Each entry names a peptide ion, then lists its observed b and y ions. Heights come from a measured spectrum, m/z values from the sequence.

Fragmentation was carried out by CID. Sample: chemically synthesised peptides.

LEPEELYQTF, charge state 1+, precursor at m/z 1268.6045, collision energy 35
395.193,0.003 (y3)
469.229,0.115 (b4)
558.256,0.016 (y4)
598.272,0.042 (b5)
671.340,0.025 (y5)
711.356,0.209 (b6)
800.383,0.029 (y6)
874.419,0.429 (b7)
929.425,0.006 (y7)
1002.478,0.450 (b8)
1026.478,1.000 (y8)
1103.526,0.506 (b9)
1155.520,0.003 (y9)

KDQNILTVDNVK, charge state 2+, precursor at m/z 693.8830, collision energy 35
244.129,0.087 (b2)
246.181,0.044 (y2)
338.187,0.012 (y6++)
356.703,0.010 (b6++)
360.224,0.197 (y3)
372.188,0.030 (b3)
407.227,0.018 (b7++)
451.271,0.021 (y8++)
475.251,0.243 (y4)
486.231,0.038 (b4)
508.293,0.032 (y9++)
514.275,0.028 (b9++)
571.296,0.100 (b10++)
572.322,0.064 (y10++)
574.320,0.220 (y5)
599.315,0.286 (b5)
620.830,0.184 (b11++)
629.836,0.166 (y11++)
675.367,1.000 (y6)
712.399,0.201 (b6)
788.451,0.836 (y7)
813.446,0.146 (b7)
901.535,0.228 (y8)
912.515,0.183 (b8)
1015.578,0.144 (y9)
1027.542,0.405 (b9)
1141.585,0.133 (b10)
1143.637,0.192 (y10)
1240.653,0.234 (b11)
1258.664,0.477 (y11)

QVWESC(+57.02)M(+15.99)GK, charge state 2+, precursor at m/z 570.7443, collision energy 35
204.134,0.028 (y2)
228.134,0.117 (b2)
351.170,0.069 (y3)
364.141,0.005 (y6++)
414.214,0.050 (b3)
457.181,0.843 (y7++)
506.715,0.014 (y8++)
511.200,0.242 (y4)
543.256,0.064 (b4)
598.232,1.000 (y5)
630.288,0.020 (b5)
727.275,0.595 (y6)
790.319,0.006 (b6)
913.354,0.658 (y7)
937.354,0.008 (b7)
994.376,0.011 (b8)
1012.423,0.013 (y8)

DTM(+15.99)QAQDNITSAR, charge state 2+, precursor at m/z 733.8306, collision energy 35
217.082,0.002 (b2)
246.156,0.090 (y2)
331.185,0.001 (y6++)
333.188,0.422 (y3)
364.117,0.080 (b3)
388.698,0.002 (y7++)
434.236,1.000 (y4)
488.246,0.001 (y9++)
492.176,0.144 (b4)
547.320,0.219 (y5)
552.276,0.014 (y10++)
563.213,0.515 (b5)
661.363,0.279 (y6)
691.272,0.198 (b6)
776.390,0.639 (y7)
806.299,0.123 (b7)
904.448,0.981 (y8)
920.341,0.073 (b8)
975.485,0.603 (y9)
1033.426,0.539 (b9)
1103.544,0.328 (y10)
1134.473,0.260 (b10)
1221.505,0.074 (b11)
1250.579,0.008 (y11)
1292.542,0.129 (b12)
1351.627,0.001 (y12)

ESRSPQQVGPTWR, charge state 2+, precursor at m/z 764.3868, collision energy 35
217.082,0.001 (b2)
343.167,0.002 (b6++)
358.198,0.001 (y6++)
361.198,0.014 (y2)
373.183,0.039 (b3)
407.196,0.005 (b7++)
422.227,0.001 (y7++)
456.730,0.001 (b8++)
460.215,0.027 (b4)
462.246,0.003 (y3)
485.241,0.002 (b9++)
486.257,0.001 (y8++)
533.767,0.001 (b10++)
534.783,0.017 (y9++)
557.268,0.005 (b5)
559.299,0.035 (y4)
578.299,0.014 (y10++)
584.291,0.005 (b11++)
616.320,0.140 (y5)
656.349,0.033 (y11++)
677.331,0.004 (b12++)
685.326,0.025 (b6)
699.865,1.000 (y12++)
715.389,0.061 (y6)
813.385,0.029 (b7)
843.447,0.040 (y7)
912.453,0.083 (b8)
969.475,0.041 (b9)
971.506,0.013 (y8)
1066.528,0.004 (b10)
1068.558,0.139 (y9)
1155.591,0.104 (y10)
1167.575,0.021 (b11)
1311.692,0.001 (y11)
1353.655,0.037 (b12)
1398.724,0.001 (y12)

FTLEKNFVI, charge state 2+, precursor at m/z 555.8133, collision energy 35
231.170,0.128 (y2)
249.123,0.178 (b2)
310.176,0.003 (b5++)
362.207,0.029 (b3)
367.198,0.005 (b6++)
375.213,0.002 (y6++)
378.239,0.014 (y3)
431.755,0.122 (y7++)
440.732,0.220 (b7++)
482.279,0.485 (y8++)
490.266,1.000 (b8++)
491.250,0.696 (b4)
492.282,0.057 (y4)
619.345,0.094 (b5)
620.377,0.140 (y5)
733.388,0.043 (b6)
749.419,0.180 (y6)
862.503,0.468 (y7)
880.456,0.455 (b7)
963.551,0.032 (y8)
979.525,0.778 (b8)

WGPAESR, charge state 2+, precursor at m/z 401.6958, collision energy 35
175.119,0.036 (y1)
244.108,0.353 (b2)
262.151,0.806 (y2)
280.145,1.000 (y5++)
308.656,0.025 (y6++)
341.161,0.024 (b3)
391.194,0.056 (y3)
412.198,0.014 (b4)
462.231,0.056 (y4)
541.241,0.059 (b5)
559.283,0.750 (y5)
616.305,0.245 (y6)
628.273,0.005 (b6)